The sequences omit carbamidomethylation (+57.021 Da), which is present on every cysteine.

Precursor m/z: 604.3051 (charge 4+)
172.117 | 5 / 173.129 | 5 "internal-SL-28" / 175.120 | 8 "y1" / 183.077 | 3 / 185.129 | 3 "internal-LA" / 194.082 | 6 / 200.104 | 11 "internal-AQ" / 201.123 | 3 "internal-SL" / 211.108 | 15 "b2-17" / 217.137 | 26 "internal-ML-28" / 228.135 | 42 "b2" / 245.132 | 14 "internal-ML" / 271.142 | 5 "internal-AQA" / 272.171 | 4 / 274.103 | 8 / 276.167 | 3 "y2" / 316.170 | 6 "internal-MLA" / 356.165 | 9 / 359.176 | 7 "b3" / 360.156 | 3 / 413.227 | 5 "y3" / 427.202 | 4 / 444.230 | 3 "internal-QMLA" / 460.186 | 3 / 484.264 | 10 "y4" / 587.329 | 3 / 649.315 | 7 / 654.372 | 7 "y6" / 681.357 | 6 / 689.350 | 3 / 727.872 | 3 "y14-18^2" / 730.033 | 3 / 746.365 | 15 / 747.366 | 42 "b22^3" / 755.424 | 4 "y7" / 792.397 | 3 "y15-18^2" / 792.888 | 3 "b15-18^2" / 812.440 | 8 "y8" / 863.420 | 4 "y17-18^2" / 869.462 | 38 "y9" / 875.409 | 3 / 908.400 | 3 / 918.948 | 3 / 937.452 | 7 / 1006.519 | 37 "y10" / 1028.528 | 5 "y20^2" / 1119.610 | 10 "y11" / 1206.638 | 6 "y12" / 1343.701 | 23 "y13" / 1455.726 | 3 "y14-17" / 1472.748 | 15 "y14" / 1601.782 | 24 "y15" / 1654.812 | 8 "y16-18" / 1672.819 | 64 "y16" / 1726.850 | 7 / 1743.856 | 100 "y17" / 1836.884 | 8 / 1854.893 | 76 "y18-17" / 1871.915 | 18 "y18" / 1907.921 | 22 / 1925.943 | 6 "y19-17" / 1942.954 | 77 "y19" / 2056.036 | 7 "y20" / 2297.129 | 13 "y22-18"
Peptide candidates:
- VQMLAQAAEEHSLHGGTGIAHTR, confident
Elemental formula: C101H164N34O33S | Protein: Glutamine--fructose-6-phosphate aminotransferase [isomerizing] (glmS, A0A7H8UBY8) | Stretches of unproven order: V1-Q2, G18-I19

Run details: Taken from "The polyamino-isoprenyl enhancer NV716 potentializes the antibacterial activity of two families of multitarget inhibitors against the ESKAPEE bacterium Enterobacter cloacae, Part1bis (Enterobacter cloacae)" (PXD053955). Sample source (organism): Enterobacter cloacae. Peptides were generated by digestion with trypsin. These spectra were measured on Q Exactive Plus. The peak lists were processed by MaxQuant, which moves fragments of known charge to their 1+ m/z.